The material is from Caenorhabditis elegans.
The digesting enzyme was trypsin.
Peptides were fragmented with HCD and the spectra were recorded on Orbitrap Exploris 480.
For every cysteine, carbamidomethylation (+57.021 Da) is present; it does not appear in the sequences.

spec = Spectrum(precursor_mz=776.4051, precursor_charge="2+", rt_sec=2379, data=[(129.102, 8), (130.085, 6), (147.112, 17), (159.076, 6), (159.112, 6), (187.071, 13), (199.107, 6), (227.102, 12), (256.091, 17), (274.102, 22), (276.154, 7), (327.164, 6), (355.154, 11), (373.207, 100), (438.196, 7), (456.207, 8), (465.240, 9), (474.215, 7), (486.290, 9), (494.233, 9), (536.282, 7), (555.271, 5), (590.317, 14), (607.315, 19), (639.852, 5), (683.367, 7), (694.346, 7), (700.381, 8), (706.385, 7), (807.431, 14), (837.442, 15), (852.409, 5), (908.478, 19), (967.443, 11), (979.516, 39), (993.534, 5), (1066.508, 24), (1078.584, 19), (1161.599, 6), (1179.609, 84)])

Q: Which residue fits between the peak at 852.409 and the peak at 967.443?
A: Observed difference: 115.034. Matching residue: aspartate (D). Residue mass: 115.027.

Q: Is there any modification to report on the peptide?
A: No, none to report.

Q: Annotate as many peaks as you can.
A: {"y1 +K": 147.112, "y2 +E": 276.154, "y3 +P": 373.207, "y4 +I": 486.290, "y6 +DV": 700.381, "y7 +H": 837.442, "y8 +A": 908.478, "y9 +A": 979.516, "y10 +V": 1078.584, "y11^2 +T": 590.317, "y12^2 +V": 639.852, "y13^2 +S": 683.367, "b2 +GE": 187.071, "b3 +S": 274.102, "b5 +VT": 474.215, "b9": 852.409, "b10 +D": 967.443, "b11 +V": 1066.508, "y1-H2O": 129.102, "y1-NH3": 130.085, "b3-H2O": 256.091, "b5-H2O": 456.207, "b6-H2O": 555.271, "b14-H2O^2": 694.346, "a2": 159.076, "internal-PE-CO": 199.107, "internal-PE": 227.102, "internal-HDVI": 465.240}

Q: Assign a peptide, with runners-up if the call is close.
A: GESVTVAAHDVIPEK
Estimated confidence: almost certain, 99%

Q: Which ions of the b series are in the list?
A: b2, b3, b5, b9, b10 and b11.

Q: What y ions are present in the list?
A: y1, y2, y3, y4, y6, y7, y8, y9, y10, y11, y12 and y13.

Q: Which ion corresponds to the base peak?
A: m/z 373.207 represents y3, namely the last 3 residues (PEK), charge 1+.

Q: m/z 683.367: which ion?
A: The peak at m/z 683.367 belongs to y13^2, i.e. the last 13 residues (SVTVAAHDVIPEK), charge 2+.